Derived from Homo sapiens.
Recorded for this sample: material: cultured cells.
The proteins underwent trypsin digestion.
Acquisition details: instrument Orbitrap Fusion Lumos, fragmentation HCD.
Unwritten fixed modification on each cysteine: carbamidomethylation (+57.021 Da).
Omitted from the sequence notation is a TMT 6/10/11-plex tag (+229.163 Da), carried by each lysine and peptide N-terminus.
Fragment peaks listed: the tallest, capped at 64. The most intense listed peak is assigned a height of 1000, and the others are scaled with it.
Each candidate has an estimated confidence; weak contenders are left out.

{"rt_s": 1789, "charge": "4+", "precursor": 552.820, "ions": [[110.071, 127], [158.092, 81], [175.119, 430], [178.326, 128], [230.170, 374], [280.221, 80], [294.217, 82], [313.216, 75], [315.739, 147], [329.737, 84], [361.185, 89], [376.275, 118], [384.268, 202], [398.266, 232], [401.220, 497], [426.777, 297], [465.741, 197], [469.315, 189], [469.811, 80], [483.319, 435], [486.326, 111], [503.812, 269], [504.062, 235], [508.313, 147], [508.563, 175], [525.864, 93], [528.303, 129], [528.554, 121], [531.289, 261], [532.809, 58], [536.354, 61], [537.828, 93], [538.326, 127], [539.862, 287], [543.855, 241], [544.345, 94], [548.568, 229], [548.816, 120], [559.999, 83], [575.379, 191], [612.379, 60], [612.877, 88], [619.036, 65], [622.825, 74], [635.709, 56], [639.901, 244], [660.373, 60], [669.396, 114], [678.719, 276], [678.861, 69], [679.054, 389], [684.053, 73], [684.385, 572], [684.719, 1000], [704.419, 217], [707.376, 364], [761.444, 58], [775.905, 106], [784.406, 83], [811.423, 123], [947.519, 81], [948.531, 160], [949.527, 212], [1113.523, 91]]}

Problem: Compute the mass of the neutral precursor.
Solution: M = (m/z − 1.00728) × 4 = 2207.251 Da.

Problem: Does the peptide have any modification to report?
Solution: The answer is no.

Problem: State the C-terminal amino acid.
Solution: Arginine, R.

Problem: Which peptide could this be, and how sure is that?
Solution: KAHGLLAEENRGLGER
Confidence: 99%
Close rivals: nothing close

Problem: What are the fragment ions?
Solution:
| m/z | ion |
|---|---|
| 175.119 | y(1) |
| 361.185 | y(3) |
| 531.289 | y(5) |
| 401.220 | y(7)(2+) |
| 465.741 | y(8)(2+) |
| 678.861 | y(12)(2+) |
| 707.376 | y(13)(2+) |
| 775.905 | y(14)(2+) |
| 811.423 | y(15)(2+) |
| 294.217 | b(1)(2+) |
| 329.737 | b(2)(2+) |
| 398.266 | b(3)(2+) |
| 426.777 | b(4)(2+) |
| 483.319 | b(5)(2+) |
| 539.862 | b(6)(2+) |
| 575.379 | b(7)(2+) |
| 639.901 | b(8)(2+) |
| 704.419 | b(9)(2+) |
| 761.444 | b(10)(2+) |
| 559.999 | b(11)(3+) |
| 635.709 | b(14)(3+) |
| 678.719 | b(15)(3+) |
| 158.092 | y(1)-NH3 |
| 784.406 | y(7)-NH3 |
| 1113.523 | y(10)-NH3 |
| 548.568 | prec-NH3(4+) |
| 110.071 | H immonium |
| 230.170 | cleaved tag |
| 548.816 | prec-NH3(4+)+i |
| 679.054 | b(15)(3+)+i |

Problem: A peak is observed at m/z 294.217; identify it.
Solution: The signal at m/z 294.217 is annotated b(1)(2+): the first residue (K), charge 2+.

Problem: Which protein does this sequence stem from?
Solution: Nuclear mitotic apparatus protein 1 (NUMA1, Q14980), residues 1442 to 1457.